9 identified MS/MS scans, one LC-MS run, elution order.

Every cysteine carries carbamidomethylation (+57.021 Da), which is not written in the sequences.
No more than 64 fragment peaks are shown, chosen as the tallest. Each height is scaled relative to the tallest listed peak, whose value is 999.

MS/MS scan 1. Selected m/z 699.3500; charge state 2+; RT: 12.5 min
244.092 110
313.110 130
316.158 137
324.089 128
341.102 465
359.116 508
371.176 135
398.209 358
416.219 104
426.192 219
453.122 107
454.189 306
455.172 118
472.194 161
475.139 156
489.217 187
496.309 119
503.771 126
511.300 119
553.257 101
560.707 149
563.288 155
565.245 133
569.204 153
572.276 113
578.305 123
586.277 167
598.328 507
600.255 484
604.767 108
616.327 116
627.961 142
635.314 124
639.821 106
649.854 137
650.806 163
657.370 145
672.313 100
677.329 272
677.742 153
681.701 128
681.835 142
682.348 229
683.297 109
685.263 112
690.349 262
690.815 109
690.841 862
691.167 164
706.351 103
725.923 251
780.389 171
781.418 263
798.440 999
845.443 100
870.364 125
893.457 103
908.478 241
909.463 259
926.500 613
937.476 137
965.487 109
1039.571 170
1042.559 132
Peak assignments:
798.440  y7
690.841  prec-NH3(2+)
926.500  y8
359.116  b3
598.328  y5
600.255  b5
341.102  b3-H2O
398.209  y3
454.189  b4-H2O
781.418  y7-NH3
690.349  prec-H2O(2+)
909.463  y8-NH3
908.478  y8-H2O
682.348  y6-NH3
1039.571  y9
472.194  b4
870.364  b8-NH3
511.300  y4
455.172  b4-NH3
244.092  b2
Potential peptides:
1. ENDLQVTSLNHK [firm]
Chemical formula: C58H96N18O22; Monoisotopic mass: 1396.6947 Da; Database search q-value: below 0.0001

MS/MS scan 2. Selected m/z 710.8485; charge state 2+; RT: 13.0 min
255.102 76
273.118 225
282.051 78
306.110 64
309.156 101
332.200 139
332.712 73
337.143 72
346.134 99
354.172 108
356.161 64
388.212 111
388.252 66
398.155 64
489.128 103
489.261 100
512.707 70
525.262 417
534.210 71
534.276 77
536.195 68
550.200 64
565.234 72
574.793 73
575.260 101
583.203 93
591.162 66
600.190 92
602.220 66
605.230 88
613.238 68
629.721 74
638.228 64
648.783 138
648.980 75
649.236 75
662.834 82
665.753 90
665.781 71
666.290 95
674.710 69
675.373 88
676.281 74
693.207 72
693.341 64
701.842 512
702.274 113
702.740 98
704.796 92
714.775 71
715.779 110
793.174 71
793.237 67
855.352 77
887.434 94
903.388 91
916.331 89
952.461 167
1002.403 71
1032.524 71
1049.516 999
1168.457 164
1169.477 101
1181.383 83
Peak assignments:
1049.516  y10
701.842  prec-H2O(2+)
525.262  y10(2+)
273.118  b3
952.461  y9
388.212  y4
354.172  b4-H2O
489.261  y5
255.102  b3-H2O
574.793  y11(2+)
Potential peptides:
1. QGSVPYNSVTGPSK [good]
Chemical formula: C61H97N17O22; Monoisotopic mass: 1419.6994 Da; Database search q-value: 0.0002

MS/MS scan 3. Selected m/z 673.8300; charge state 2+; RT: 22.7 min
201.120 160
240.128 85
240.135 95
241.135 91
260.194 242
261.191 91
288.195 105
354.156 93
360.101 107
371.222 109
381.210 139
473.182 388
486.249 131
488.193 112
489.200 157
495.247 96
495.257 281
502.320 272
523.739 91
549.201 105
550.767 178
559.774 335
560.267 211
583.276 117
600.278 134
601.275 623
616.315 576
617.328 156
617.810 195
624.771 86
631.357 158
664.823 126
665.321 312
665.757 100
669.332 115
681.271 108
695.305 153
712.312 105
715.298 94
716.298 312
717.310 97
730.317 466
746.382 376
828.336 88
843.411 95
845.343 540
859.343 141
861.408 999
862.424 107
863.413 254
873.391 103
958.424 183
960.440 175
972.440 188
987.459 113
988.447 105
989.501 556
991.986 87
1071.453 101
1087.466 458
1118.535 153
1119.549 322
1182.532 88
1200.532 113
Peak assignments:
861.408  y7
601.275  b5
616.315  y10(2+)
989.501  y8
845.343  b7
1087.466  b9
473.182  internal DDEL
746.382  y6
559.774  y9(2+)
665.321  prec-NH3(2+)
716.298  b6
495.257  y8(2+)
502.320  y4
260.194  y2
958.424  b8
550.767  y9-H2O(2+)
201.120  a2
631.357  y5
1118.535  y9
486.249  b4
664.823  prec-H2O(2+)
488.193  internal EKDD
371.222  y3-H2O
360.101  internal DDE
1182.532  b10-H2O
Potential peptides:
1. DLEKDDELELK [firm]
Chemical formula: C57H95N13O24; Monoisotopic mass: 1345.6613 Da; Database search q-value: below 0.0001

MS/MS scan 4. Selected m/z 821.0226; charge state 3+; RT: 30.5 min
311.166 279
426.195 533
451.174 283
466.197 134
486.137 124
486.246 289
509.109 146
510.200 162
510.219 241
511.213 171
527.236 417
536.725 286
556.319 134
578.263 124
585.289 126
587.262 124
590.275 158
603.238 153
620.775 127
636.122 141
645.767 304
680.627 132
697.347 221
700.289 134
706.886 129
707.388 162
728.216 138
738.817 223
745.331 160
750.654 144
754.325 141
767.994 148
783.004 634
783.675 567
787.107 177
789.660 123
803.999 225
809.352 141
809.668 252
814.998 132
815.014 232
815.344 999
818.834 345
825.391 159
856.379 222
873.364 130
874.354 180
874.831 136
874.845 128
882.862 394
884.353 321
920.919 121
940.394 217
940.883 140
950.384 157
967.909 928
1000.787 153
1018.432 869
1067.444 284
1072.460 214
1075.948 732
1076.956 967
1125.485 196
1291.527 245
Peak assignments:
815.344  prec-NH3(3+)
967.909  y17(2+)
1018.432  y18(2+)
1075.948  y19(2+)
783.004  y21(3+)
426.195  b4
527.236  b5
882.862  y15(2+)
818.834  y14(2+)
645.767  y11(2+)
536.725  y9(2+)
1067.444  y19-NH3(2+)
311.166  b3
510.219  b5-NH3
815.014  prec-H2O(3+)
738.817  y13(2+)
856.379  y7
697.347  b7
1072.460  b10
1125.485  y20(2+)
874.354  y15-NH3(2+)
825.391  b8
590.275  y5
750.654  y20(3+)
Potential peptides:
1. NPVDTGIQCSVSMSEHEANTER [good]
Chemical formula: C97H157N31O40S2; Monoisotopic mass: 2460.0646 Da; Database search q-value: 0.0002

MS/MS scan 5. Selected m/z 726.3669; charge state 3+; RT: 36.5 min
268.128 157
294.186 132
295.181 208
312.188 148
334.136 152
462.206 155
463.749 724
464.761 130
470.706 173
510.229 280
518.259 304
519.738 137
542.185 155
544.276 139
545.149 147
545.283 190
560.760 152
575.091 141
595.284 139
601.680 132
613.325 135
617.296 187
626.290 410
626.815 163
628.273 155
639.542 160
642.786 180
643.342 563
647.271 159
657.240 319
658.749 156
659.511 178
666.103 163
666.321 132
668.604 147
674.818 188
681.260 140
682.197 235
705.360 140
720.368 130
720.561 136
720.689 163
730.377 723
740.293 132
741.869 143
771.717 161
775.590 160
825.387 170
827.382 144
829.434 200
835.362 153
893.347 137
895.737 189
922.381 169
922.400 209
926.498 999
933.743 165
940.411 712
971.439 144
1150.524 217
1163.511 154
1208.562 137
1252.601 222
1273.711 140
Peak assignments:
926.498  y9
463.749  y9(2+)
730.377  y7
940.411  b9
643.342  y6
626.290  b12(2+)
510.229  b10-H2O(2+)
922.400  b9-H2O
829.434  y8
674.818  b13(2+)
617.296  b12-H2O(2+)
470.706  b9(2+)
720.689  prec-NH3(3+)
835.362  b8-H2O
312.188  internal PTI
544.276  y5
740.293  b7
Potential peptides:
1. MGSHEPTISPLTPVSVSPANR [good]
Chemical formula: C93H153N27O31S; Monoisotopic mass: 2176.0947 Da; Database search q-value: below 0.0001

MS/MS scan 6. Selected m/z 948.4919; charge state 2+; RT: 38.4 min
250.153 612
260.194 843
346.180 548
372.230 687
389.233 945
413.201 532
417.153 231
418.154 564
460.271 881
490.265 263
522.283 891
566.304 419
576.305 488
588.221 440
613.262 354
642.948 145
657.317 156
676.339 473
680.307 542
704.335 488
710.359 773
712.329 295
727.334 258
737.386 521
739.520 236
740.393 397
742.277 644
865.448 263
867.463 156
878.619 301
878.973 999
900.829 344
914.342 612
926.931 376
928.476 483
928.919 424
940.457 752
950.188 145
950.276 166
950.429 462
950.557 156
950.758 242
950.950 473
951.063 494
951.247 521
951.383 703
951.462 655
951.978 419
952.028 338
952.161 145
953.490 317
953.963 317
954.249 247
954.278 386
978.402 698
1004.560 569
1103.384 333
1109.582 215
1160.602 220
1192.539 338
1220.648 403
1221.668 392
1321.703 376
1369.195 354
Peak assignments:
389.233  y3
460.271  y4
260.194  y2
710.359  b13-NH3(2+)
737.386  b7
676.339  y6
1220.648  b11
1321.703  b12
865.448  b8
Potential peptides:
1. ATVRPPDQLELTDAELK [good]
Chemical formula: C82H138N22O29; Monoisotopic mass: 1895.0000 Da; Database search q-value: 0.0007

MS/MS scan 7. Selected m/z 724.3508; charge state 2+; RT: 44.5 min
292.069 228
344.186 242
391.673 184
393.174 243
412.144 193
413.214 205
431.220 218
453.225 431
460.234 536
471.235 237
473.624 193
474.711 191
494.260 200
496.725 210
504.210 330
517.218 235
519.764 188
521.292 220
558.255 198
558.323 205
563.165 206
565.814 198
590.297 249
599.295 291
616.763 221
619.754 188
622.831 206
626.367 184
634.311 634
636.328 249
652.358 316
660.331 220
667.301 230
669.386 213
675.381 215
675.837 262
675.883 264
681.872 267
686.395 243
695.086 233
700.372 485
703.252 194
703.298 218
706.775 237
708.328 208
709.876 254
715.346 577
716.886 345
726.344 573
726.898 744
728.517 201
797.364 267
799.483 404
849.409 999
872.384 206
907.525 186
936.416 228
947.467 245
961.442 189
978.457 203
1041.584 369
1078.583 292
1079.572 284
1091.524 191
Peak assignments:
849.409  y7
634.311  y5
715.346  prec-H2O(2+)
453.225  b4-NH3
504.210  y4-NH3
599.295  b5
797.364  b7-NH3
393.174  y3
471.235  internal LDLE
660.331  y11(2+)
978.457  y8
1091.524  y9
961.442  y8-NH3
Potential peptides:
1. QLDLESQLQDMK [firm]
Chemical formula: C60H102N16O23S; Monoisotopic mass: 1446.7024 Da; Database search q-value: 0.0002

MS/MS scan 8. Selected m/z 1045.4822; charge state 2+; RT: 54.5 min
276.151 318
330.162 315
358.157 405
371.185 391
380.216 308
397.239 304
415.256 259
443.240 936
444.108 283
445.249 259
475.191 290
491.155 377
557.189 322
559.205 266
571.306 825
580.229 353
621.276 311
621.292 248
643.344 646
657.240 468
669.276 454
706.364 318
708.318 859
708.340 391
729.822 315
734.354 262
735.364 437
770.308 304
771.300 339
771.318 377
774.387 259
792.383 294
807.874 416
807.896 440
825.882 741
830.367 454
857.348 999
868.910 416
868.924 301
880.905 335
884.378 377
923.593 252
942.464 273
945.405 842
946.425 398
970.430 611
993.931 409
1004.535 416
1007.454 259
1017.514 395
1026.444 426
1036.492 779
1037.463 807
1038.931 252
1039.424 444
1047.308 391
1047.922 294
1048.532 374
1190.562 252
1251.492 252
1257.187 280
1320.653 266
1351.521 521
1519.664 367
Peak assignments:
857.348  y7
443.240  b4
571.306  b5
1036.492  prec-H2O(2+)
970.430  y8
669.276  y5
1519.664  y13
880.905  y15(2+)
276.151  y2
706.364  a6
330.162  b3
770.308  y6
1320.653  b12
734.354  b6
1007.454  b9
Potential peptides:
1. ISEIQYGDTLLSTYDDEK [good]
Chemical formula: C91H140N20O36; Monoisotopic mass: 2088.9739 Da; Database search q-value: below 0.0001

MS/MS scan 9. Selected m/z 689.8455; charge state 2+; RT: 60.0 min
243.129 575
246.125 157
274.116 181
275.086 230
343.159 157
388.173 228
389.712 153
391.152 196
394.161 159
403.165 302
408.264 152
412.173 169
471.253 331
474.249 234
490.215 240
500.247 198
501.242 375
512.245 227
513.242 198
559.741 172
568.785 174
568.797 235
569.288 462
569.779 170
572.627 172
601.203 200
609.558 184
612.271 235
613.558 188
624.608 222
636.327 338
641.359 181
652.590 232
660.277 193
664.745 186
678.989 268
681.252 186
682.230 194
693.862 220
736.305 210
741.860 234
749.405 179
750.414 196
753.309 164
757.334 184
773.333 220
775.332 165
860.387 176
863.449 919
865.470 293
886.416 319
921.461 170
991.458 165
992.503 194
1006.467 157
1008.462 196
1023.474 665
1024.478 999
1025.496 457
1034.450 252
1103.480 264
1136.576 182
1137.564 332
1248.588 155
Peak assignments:
863.449  y7
1023.474  y8
243.129  b2
501.242  internal ICNL
636.327  y5
568.797  y9(2+)
612.271  b5-H2O
512.245  y8(2+)
1136.576  y9
749.405  y6
343.159  internal NLD
1006.467  y8-NH3
1248.588  y10-NH3
Potential peptides:
1. IEICNLDNFLK [firm]
Chemical formula: C61H99N15O19S; Monoisotopic mass: 1377.6962 Da; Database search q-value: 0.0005

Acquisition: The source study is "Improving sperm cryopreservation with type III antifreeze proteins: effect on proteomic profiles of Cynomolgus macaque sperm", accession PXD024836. Recorded for this sample: organism: Macaca fascicularis; material: sperm. Protease used: trypsin. Acquisition was done on timsTOF Pro.